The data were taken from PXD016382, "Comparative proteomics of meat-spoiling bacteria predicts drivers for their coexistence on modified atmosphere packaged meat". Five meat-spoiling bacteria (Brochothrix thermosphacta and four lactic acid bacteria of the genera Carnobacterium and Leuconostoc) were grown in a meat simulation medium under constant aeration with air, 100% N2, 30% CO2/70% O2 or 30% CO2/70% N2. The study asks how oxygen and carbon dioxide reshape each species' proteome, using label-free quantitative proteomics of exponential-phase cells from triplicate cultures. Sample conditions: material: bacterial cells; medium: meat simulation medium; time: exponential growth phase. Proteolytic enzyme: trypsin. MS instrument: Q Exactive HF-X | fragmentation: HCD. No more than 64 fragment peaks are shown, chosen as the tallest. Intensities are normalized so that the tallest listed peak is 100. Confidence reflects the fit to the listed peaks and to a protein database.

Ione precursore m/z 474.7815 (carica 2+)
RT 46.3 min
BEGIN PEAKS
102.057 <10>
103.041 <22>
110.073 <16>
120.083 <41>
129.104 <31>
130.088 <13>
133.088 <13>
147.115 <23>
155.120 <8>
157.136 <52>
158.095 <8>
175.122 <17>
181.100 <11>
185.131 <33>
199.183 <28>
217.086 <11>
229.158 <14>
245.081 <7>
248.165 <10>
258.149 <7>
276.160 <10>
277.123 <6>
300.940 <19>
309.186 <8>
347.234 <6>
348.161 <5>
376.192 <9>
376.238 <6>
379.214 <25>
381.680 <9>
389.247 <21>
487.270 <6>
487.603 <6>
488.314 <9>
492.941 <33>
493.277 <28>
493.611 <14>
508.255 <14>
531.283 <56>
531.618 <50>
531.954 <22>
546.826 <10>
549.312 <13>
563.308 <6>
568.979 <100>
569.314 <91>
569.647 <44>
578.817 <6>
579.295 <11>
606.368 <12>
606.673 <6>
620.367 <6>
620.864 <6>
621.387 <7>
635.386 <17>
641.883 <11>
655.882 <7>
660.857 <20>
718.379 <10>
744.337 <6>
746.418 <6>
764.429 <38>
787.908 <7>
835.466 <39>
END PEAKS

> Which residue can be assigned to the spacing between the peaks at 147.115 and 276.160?
The gap comes to 129.045. The residue that fits is glutamate (E), residue mass 129.043.

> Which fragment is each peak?
147.12 = y1; 276.16 = y2; 389.25 = y3; 488.31 = y4; 635.39 = y5; 764.43 = y6; 835.47 = y7; 185.13 = b2; 129.10 = y1-H2O; 130.09 = y1-NH3; 258.15 = y2-H2O; 746.42 = y6-H2O; 157.14 = a2; 348.16 = internal AEF; 376.19 = internal EFV; 102.06 = imm E; 120.08 = imm F

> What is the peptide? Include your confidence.
* LAEFVLEK (almost certain)

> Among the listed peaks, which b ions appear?
b2.

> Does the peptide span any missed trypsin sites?
Zero.

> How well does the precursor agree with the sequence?
Taking 474.7737 as the calculated m/z, the error equals +16.5 ppm.

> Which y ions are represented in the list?
y1, y2, y3, y4, y5, y6 and y7.